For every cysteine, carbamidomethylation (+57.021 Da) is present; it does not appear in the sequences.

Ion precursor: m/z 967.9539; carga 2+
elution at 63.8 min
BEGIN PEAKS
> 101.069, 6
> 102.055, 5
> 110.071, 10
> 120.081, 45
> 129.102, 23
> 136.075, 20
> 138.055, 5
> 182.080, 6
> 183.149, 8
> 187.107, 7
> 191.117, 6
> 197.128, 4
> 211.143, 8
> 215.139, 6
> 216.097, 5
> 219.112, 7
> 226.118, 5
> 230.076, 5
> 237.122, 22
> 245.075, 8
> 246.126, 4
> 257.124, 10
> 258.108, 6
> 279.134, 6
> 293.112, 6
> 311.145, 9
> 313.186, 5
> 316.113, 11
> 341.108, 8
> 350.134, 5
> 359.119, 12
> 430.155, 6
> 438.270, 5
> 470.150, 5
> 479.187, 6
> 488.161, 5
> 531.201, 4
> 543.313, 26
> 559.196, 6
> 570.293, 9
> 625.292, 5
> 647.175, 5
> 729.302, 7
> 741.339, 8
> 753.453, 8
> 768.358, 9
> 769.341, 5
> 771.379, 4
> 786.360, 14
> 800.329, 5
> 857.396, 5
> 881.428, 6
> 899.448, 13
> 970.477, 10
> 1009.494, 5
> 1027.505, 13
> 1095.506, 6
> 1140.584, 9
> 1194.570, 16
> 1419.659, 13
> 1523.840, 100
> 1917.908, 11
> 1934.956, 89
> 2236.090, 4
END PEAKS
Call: LAQQESEIAGIENDEAFA
Assignment confidence: high, 90%
Mods: none; Elemental formula: C82H127N21O33; Cleavages seen: 8 of 17; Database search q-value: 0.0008; Protein's organism: Mus musculus; Residues whose order the peaks leave open: L1-Q3, Q4-E5, S6-E7, E12-A16, F17-A18
Peak annotations: 102.055 [Imm-E]; 120.081 [Imm-F]; 219.112 [y2-H2O+]; 237.122 [y2+]; 313.186 [b3+]; 316.113 [int DEA]; 341.108 [int END-H2O]; 359.119 [int END]; 430.155 [int NDEA]; 488.161 [int ENDE]; 570.293 [b5+]; 768.358 [b7-H2O+]; 769.341 [b7-NH3+]; 786.360 [b7+]; 881.428 [b8-H2O+]; 899.448 [b8+]; 970.477 [b9+]; 1009.494 [b10-H2O+]; 1027.505 [b10+]; 1140.584 [b11+]

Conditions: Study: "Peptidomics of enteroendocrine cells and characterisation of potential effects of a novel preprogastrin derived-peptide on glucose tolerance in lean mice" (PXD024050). Species sampled: Mus musculus. These are peptides measured without any protease digest. Spectra from Q Exactive.